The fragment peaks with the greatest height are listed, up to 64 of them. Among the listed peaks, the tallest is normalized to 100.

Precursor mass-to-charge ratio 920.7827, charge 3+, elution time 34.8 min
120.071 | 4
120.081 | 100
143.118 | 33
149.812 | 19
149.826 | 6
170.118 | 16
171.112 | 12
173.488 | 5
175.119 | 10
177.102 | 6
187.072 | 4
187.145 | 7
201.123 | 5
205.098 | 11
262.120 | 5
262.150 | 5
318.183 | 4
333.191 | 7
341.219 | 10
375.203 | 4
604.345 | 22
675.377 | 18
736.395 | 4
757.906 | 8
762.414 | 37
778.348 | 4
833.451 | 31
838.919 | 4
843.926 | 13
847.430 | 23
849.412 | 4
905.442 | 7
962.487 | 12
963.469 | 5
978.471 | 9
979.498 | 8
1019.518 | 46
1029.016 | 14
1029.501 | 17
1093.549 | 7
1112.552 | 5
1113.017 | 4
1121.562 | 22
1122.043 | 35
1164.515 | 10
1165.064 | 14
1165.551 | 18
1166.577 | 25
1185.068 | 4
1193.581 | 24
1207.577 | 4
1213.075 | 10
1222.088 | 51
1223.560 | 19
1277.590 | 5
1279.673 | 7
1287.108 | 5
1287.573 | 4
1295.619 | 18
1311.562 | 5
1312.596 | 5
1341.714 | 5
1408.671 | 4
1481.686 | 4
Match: GLFGGSGQTFDREELFGEASAGK[hydroxyisobutyryl]ASR
Match confidence: 0.90
Modified residues: hydroxyisobutyrylation on K23; Formula: C119H182N34O42; Matched intensity: 72%; Bonds covered: 20 of 25; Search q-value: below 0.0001; Protein's organism: Mus musculus; Observed mass: 2759.326 Da; Order not shown by the fragments: G1-L2, G7-Q8, F10-D11, G22-K23
Explained peaks: 120.081 [Imm-F] | 143.118 [a2] | 171.112 [b2] | 175.119 [y1] | 177.102 [internal-FG-CO] | 187.072 [internal-GE] | 205.098 [internal-FG] | 262.120 [internal-FGG] | 262.150 [y2] | 318.183 [b3] | 333.191 [y3] | 375.203 [b4] | 604.345 [y5] | 675.377 [y6] | 762.414 [y7] | 833.451 [y8] | 838.919 [y15-NH3(2+)] | 847.430 [y15(2+)] | 962.487 [y9] | 978.471 [y17(2+)] | 1019.518 [y10] | 1029.016 [y18(2+)] | 1112.552 [y20-H2O(2+)] | 1113.017 [y20-NH3(2+)] | 1121.562 [y20(2+)] | 1165.064 [y21(2+)] | 1166.577 [y11] | 1185.068 [y22-NH3(2+)] | 1193.581 [y22(2+)] | 1213.075 [y23-H2O(2+)] | 1222.088 [y23(2+)] | 1223.560 [b12] | 1279.673 [y12] | 1287.108 [y24-NH3(2+)] | 1295.619 [y24(2+)] | 1481.686 [b14]

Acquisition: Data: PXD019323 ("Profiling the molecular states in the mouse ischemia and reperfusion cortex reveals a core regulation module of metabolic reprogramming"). Organism of origin: Mus musculus. Proteins were subjected to digestion with trypsin. Precursors were fragmented using HCD; instrument: Q Exactive Plus.